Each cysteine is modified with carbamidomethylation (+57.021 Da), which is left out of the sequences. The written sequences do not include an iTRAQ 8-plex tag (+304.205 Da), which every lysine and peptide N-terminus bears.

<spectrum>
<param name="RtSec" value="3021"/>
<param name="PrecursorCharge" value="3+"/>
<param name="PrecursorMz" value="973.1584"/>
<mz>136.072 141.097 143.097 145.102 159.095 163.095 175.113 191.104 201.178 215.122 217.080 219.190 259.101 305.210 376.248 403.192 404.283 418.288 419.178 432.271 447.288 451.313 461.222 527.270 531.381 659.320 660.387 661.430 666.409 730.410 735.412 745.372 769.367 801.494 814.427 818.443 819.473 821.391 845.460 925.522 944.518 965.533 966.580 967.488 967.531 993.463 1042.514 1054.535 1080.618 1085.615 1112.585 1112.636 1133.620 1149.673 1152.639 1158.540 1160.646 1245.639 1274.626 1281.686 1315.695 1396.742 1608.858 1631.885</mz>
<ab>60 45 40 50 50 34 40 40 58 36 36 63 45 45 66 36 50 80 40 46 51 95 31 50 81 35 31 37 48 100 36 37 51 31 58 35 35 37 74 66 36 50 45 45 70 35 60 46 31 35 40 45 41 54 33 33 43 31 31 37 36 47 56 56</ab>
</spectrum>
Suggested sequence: VVEGEFTDSQIVVMLGENGTGK
Confidence in the match: 0.90
Alternative assignments: none
Calculated monoisotopic mass: 2916.5364 Da
Matched intensity: 13%
Backbone bonds with an ion: 6 of 21
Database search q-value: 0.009
Protein: ABC transporter E family member (Ahy_Scaffold1g107279, A0A444WV33)
Position in protein: 366-387
Observed mass: 2916.453 Da
Residues whose order the peaks leave open: V2-E5, T7-V12, V13-N18, G19-G21
Fragment annotation: b1 = 404.283 | y1 = 451.313 | y4 = 666.409 | b5 = 818.443 | b6 = 965.533 | b12 = 1608.858 | y13-H2O = 1631.885

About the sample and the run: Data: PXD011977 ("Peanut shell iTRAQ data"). The sample is from Arachis hypogaea. Recorded for this sample: run type: fraction series; material: shell; extract: high-pH reversed-phase peptide fraction; itraq channels: mixed treatment conditions. Cleavage enzyme: trypsin. The mass spectrometer used for acquisition was TripleTOF 5600.